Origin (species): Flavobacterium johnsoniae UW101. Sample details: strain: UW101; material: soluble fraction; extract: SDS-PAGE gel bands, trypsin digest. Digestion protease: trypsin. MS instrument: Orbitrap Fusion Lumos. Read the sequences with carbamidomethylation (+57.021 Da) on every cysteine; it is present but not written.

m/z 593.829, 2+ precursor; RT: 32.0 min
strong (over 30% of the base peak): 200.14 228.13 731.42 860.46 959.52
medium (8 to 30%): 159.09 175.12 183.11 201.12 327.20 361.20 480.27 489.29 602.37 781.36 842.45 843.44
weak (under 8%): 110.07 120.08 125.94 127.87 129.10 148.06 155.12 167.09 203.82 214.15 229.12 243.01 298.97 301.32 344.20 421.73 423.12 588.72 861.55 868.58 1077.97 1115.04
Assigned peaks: {"175.12": "y1 +R", "361.20": "y2 +W", "489.29": "y3 +K", "602.37": "y4 +L", "731.42": "y5 +E", "860.46": "y6 +E", "959.52": "y7 +V", "480.27": "y7²⁺", "228.13": "b2 +NL", "327.20": "b3 +V", "842.45": "y6-H2O", "843.44": "y6-NH3", "421.73": "y6-H2O²⁺", "200.14": "a2", "201.12": "internal VE-CO", "229.12": "internal VE", "159.09": "immonium W"}
Proposed peptide: NLVEELKWR
ID confidence: 0.99
Modified residues: none
Intensity explained: 78%
Backbone bonds with an ion: 7 of 8
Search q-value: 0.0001
Source protein: Tyrosine--tRNA ligase (tyrS, A5FMI1)